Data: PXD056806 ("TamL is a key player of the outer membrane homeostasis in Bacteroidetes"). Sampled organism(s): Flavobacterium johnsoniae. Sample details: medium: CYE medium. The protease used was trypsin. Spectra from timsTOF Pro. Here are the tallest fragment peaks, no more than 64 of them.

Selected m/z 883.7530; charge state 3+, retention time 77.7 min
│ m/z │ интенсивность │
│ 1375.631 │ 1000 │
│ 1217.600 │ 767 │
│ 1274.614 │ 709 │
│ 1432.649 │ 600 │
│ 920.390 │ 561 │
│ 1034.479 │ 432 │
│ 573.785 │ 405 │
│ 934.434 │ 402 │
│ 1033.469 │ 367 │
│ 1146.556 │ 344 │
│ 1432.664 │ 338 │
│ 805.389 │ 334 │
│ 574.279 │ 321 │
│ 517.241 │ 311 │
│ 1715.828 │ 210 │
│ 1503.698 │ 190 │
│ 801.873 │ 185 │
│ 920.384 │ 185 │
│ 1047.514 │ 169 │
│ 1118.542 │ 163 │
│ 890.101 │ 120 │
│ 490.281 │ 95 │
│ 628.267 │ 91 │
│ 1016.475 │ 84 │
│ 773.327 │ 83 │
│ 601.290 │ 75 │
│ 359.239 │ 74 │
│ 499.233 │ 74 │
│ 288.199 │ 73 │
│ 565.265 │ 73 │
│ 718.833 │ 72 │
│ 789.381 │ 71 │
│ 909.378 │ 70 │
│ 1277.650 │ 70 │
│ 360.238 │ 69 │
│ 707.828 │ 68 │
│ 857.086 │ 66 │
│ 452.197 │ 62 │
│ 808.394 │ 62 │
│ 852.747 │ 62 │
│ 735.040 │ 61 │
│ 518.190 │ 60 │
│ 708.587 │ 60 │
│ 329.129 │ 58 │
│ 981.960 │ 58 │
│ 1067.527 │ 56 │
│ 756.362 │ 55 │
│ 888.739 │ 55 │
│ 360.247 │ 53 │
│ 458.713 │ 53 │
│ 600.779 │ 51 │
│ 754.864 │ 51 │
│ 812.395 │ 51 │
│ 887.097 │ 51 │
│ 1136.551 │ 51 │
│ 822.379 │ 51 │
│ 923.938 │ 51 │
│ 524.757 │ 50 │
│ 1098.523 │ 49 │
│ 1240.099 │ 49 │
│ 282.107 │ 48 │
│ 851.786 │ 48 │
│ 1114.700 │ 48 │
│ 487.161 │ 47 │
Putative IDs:
  HTESGNFFLLAGPC[+57.0215]AIEGEEMALR - 99%
PTMs: carbamidomethylation on C14; Formula: C115H177N31O37S2; Calculated monoisotopic mass: 2648.2363 Da; Explained intensity: 72%; Backbone bonds with an ion: 13 of 23; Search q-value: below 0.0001; Protein's organism: Flavobacterium johnsoniae; Order taken from the database: H1-F7, P13-C14, G18-E20, L23-R24
Fragment assignments: y2 = 288.199 | y3 = 359.239 | y4 = 490.281 | y7 = 805.389 | y8 = 934.434 | y9 = 1047.514 | y10 = 1118.542 | y12 = 1375.631 | y13 = 1432.649 | y14 = 1503.698 | b7 = 773.327 | b8 = 920.390 | b9 = 1033.469 | b9^2 = 517.241 | b10 = 1146.556 | b10^2 = 573.785 | b11 = 1217.600 | b12 = 1274.614 | b15^2 = 801.873 | b16 = 1715.828 | y8-H2O^2 = 458.713 | y13-H2O^2 = 707.828 | b10-NH3^2 = 565.265 | b11-NH3^2 = 600.779 | PC[+57.0215]A internal = 329.129 | b9 isotope = 1034.479